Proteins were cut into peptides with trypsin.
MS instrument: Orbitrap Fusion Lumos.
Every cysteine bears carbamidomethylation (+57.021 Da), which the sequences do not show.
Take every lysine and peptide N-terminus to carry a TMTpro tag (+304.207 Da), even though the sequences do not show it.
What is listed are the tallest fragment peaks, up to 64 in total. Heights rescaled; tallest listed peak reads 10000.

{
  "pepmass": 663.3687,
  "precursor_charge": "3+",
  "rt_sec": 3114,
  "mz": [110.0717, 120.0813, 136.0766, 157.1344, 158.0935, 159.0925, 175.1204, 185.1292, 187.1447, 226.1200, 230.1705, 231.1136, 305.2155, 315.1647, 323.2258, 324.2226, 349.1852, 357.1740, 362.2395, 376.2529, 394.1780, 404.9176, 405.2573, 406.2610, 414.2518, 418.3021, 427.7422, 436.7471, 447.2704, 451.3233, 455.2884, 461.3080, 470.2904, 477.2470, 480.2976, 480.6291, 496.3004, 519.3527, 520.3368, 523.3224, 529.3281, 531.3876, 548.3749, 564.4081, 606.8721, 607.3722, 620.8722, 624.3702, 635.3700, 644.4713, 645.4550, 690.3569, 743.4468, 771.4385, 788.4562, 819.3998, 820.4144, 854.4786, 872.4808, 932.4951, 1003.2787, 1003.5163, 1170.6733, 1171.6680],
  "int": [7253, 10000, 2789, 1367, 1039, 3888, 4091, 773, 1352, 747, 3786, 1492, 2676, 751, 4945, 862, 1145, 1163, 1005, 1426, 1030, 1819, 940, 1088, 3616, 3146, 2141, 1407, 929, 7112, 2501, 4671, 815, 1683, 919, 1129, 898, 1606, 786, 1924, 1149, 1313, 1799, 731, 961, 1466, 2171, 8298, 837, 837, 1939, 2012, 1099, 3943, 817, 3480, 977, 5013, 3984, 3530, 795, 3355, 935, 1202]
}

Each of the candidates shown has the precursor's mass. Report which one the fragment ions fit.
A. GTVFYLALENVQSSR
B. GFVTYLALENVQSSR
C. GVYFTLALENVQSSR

Result: C, GVYFTLALENVQSSR. Compare the matched b and y ions: 9 for A, 9 for B and 12 for C.

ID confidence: very strong
Peak labels: y(1) at 175.1204, y(3) at 349.1852, y(4) at 477.2470, y(6) at 690.3569, y(7) at 819.3998, y(8) at 932.4951, y(9) at 1003.5163, b(1) at 362.2395, b(2) at 461.3080, b(3) at 624.3702, b(4) at 771.4385, b(5) at 872.4808, y(1)-17 at 158.0935, b(5)-18 at 854.4786, a(4) at 743.4468, int(LA-28) at 157.1344, int(LA) at 185.1292, imm. F at 120.0813, imm. Y at 136.0766, tag ion at 305.2155